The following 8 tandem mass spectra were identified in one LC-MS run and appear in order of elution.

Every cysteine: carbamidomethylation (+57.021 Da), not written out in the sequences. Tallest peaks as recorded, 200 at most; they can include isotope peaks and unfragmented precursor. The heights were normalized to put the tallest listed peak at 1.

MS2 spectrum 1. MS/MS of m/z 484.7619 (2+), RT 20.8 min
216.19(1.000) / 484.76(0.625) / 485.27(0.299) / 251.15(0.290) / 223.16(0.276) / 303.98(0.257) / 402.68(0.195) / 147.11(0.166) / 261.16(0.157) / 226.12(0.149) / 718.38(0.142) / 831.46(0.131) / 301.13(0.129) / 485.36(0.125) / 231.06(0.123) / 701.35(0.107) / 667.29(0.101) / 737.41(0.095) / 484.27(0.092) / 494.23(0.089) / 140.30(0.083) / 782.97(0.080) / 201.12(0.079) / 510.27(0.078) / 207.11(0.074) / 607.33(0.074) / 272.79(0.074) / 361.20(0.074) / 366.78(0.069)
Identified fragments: {"484.76": "precursor++", "251.15": "b2", "223.16": "a2", "147.11": "y1", "261.16": "y2", "718.38": "y6", "831.46": "y7", "701.35": "y6-NH3", "607.33": "b5", "361.20": "b3-H2O"}
Sequence: HLQDLTNK (very strong, 98%)
Residues whose order the peaks leave open: Q3-L5

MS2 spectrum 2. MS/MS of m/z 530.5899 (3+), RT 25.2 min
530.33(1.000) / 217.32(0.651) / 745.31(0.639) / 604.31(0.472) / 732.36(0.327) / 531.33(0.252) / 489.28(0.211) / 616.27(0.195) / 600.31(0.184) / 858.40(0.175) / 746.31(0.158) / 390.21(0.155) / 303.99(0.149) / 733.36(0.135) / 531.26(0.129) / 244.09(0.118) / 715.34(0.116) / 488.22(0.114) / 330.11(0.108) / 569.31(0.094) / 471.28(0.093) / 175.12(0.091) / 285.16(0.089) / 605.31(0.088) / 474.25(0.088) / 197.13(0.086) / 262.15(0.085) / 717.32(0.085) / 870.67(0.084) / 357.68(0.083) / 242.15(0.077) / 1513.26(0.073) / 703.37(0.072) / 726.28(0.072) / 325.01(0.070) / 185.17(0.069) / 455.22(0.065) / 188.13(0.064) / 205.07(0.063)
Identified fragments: {"745.31": "b6", "604.31": "y5", "732.36": "y6", "489.28": "y4", "616.27": "b5", "858.40": "b7", "746.31": "b6 M+1", "390.21": "y3", "733.36": "y6 M+1", "244.09": "int DQ", "715.34": "y6-NH3", "488.22": "b4", "175.12": "y1", "605.31": "y5 M+1", "262.15": "y2", "717.32": "a6", "357.68": "y6-H2O++", "242.15": "int LQ"}
Sequence: TRDDQELQDVQSR (very strong, 99%)
Residues whose order the peaks leave open: T1-D4

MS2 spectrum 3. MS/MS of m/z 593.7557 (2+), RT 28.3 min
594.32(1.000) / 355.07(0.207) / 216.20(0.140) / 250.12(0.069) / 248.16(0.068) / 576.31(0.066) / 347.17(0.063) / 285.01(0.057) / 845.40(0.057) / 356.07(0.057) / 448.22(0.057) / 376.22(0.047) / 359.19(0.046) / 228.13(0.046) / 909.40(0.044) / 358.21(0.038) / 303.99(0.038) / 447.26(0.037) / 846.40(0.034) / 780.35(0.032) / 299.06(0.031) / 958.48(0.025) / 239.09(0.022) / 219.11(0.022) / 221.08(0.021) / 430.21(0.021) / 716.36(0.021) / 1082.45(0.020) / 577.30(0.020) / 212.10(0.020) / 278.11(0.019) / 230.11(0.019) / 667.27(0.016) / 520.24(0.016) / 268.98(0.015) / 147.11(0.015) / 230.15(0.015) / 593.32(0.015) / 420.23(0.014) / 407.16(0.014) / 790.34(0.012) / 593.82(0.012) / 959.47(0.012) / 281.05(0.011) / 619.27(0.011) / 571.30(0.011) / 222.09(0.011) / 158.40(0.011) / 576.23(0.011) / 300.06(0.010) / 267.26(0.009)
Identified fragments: {"250.12": "a2", "845.40": "y7-CH4SO", "909.40": "y7", "846.40": "y7-CH4SO M+1", "780.35": "y6", "716.36": "y6-CH4SO", "278.11": "b2", "667.27": "b5", "520.24": "b4", "407.16": "b3"}
Sequence: NYELM[+15.9949]ESER (strong, 90%)
Residues whose order the peaks leave open: N1-Y2, E6-R9

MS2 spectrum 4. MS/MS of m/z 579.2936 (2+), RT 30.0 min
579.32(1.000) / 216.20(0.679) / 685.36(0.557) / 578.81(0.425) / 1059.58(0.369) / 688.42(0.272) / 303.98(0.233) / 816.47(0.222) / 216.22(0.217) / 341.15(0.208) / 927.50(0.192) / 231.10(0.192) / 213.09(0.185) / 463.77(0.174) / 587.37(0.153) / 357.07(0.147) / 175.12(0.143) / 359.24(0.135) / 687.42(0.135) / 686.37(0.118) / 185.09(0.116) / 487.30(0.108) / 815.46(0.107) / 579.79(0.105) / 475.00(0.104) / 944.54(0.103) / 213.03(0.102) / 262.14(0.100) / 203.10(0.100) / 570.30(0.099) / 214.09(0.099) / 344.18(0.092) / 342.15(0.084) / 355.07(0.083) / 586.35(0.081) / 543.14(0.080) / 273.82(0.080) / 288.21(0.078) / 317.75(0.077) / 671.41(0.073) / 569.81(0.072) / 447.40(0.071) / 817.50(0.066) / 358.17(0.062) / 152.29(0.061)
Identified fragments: {"685.36": "y6", "927.50": "y8", "231.10": "b2", "213.09": "b2-H2O", "175.12": "y1", "686.37": "y6 M+1", "203.10": "a2", "570.30": "y5-H2O", "344.18": "b3"}
Sequence: TELEPGQEVR (strong, 90%)
Residues whose order the peaks leave open: T1-E2, P5-V9

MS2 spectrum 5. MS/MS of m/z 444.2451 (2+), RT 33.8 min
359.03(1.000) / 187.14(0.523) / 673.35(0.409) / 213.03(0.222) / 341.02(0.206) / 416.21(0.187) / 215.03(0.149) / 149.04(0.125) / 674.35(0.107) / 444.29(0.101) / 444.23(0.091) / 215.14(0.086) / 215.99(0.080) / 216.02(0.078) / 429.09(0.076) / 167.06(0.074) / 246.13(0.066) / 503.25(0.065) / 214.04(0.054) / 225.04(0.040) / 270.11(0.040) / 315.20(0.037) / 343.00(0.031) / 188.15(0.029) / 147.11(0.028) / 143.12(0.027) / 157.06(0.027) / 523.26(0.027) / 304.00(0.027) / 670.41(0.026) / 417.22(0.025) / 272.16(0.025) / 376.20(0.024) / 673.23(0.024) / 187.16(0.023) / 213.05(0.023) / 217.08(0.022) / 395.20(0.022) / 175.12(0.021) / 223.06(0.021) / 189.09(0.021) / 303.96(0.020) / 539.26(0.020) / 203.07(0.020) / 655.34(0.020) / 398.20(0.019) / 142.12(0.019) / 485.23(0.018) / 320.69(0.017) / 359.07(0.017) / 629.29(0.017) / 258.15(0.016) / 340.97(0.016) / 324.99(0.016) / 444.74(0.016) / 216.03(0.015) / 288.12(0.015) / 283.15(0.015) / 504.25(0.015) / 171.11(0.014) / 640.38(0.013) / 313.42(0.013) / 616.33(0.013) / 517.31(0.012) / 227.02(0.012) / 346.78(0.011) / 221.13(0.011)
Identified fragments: {"187.14": "a2", "673.35": "y7", "416.21": "y4", "674.35": "y7 M+1", "215.14": "b2", "503.25": "y5", "270.11": "int PGD", "188.15": "a2 M+1", "147.11": "y1", "417.22": "y4 M+1", "272.16": "b3", "655.34": "y7-H2O", "398.20": "y4-H2O", "485.23": "y5-H2O", "258.15": "int GLS", "504.25": "y5 M+1", "616.33": "y6"}
Sequence: TLGLSPGDK (very strong, 99%)
Residues whose order the peaks leave open: T1-L2, P6-D8

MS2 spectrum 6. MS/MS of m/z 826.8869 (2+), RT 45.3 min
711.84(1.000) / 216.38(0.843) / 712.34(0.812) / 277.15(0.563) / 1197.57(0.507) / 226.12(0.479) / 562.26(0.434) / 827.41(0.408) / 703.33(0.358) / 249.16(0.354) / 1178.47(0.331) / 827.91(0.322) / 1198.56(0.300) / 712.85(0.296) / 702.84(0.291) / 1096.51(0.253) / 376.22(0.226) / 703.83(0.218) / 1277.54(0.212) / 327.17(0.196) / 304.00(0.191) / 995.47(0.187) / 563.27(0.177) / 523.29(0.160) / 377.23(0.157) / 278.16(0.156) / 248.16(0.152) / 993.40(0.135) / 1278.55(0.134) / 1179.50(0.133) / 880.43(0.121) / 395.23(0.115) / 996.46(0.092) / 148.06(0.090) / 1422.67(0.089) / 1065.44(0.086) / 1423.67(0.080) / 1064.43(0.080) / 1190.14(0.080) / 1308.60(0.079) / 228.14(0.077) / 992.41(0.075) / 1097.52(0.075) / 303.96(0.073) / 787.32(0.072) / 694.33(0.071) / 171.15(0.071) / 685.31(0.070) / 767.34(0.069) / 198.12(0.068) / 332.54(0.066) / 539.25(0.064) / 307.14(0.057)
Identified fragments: {"711.84": "y13++", "712.34": "y13++ M+1", "1197.57": "y11", "703.33": "y13-NH3++", "702.84": "y13-H2O++", "1096.51": "y10", "703.83": "y13-NH3++ M+1", "327.17": "int TPQ", "995.47": "y9", "523.29": "y5", "248.16": "y2", "880.43": "y8", "395.23": "y3", "996.46": "y9 M+1", "1422.67": "y13", "1423.67": "y13 M+1", "1308.60": "y12-NH3", "1097.52": "y10 M+1", "539.25": "b5-H2O"}
Sequence: ETPQTTDEEVGAFTK (very strong, 99%)
Residues whose order the peaks leave open: E1-T2, P3-Q4, E8-V10, G11-A12, T14-K15

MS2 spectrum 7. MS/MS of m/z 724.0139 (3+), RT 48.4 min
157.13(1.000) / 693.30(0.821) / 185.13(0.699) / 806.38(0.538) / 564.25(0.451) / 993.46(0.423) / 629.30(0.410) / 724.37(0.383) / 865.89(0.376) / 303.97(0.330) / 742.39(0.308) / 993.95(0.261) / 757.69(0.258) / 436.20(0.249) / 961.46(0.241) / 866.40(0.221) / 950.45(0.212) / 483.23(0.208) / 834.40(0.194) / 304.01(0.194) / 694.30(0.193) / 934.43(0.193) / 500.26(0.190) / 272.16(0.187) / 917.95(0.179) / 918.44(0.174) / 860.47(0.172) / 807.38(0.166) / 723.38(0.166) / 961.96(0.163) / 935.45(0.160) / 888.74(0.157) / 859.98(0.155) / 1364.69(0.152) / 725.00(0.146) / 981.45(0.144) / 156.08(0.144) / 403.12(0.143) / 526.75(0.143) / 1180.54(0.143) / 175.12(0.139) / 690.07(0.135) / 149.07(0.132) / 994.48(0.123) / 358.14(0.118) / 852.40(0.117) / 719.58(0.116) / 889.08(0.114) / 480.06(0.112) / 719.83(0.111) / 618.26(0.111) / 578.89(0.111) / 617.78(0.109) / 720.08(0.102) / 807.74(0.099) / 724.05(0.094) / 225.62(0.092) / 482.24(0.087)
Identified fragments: {"157.13": "a2", "693.30": "y5", "185.13": "b2", "806.38": "y6", "564.25": "y4", "993.46": "y17++", "629.30": "y5-CH4SO", "865.89": "y14++", "742.39": "y6-CH4SO", "993.95": "y17++ M+1", "436.20": "y3", "961.46": "y17-CH4SO++", "866.40": "y14++ M+1", "694.30": "y5 M+1", "934.43": "y7", "500.26": "y4-CH4SO", "272.16": "b3", "918.44": "b9-NH3", "807.38": "y6 M+1", "961.96": "y17-CH4SO++ M+1", "175.12": "y1"}
Sequence: AISPAPHNFTEAQLEQNM[+15.9949]R (very strong, 99%)
Residues whose order the peaks leave open: A1-I2, P4-A5, P6-A12, N17-M18

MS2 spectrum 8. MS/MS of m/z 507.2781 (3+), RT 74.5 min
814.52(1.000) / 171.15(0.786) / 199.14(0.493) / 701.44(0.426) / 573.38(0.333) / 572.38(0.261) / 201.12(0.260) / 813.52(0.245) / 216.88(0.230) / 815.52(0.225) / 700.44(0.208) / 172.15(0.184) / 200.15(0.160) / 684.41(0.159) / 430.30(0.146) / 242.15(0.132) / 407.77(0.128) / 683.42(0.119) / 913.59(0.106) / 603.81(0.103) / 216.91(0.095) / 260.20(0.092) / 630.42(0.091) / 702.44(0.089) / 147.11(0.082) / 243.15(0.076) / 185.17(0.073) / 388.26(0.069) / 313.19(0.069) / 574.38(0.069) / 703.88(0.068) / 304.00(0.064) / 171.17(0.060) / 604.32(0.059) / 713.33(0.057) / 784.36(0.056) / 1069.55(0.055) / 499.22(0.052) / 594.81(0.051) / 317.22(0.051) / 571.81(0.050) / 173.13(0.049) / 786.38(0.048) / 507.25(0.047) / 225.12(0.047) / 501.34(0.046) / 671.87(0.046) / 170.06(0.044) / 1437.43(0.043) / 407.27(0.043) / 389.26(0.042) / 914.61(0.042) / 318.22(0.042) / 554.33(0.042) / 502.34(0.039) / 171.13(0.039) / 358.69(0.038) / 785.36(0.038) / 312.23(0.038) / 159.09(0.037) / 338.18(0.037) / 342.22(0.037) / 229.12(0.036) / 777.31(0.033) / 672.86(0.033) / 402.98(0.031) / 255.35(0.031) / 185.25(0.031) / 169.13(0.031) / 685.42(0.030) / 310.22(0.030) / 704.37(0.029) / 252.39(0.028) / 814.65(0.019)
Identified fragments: {"201.12": "b2", "430.30": "y4", "603.81": "y10++", "260.20": "y2", "630.42": "y6", "147.11": "y1", "703.88": "y12++", "604.32": "y10++ M+1", "1069.55": "y9", "594.81": "y10-H2O++", "571.81": "y10-CH4SO++", "173.13": "a2", "671.87": "y12-CH4SO++"}
Sequence: LSLHEYM[+15.9949]SIGLLK (strong, 90%)
Residues whose order the peaks leave open: E5-M7, S8-I9, G10-L11
Probable second peptide in the scan: VVIQALAGLK, charge 2, m/z 506.33; its peaks: b2 199.14, y3 317.22, y4 388.26, y5 501.34, y6 572.38, y7 700.44, y8 813.52

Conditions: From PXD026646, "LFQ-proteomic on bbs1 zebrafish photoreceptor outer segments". The analysed material came from Danio rerio. Conditions of this sample: material: photoreceptor outer segments (retina); genotype: bbs1 knockout; time: adult, 5 months; extract: sucrose gradient enriched outer segments. Digestion of the proteins employed trypsin. Instrument: Q Exactive HF (fragmentation by HCD).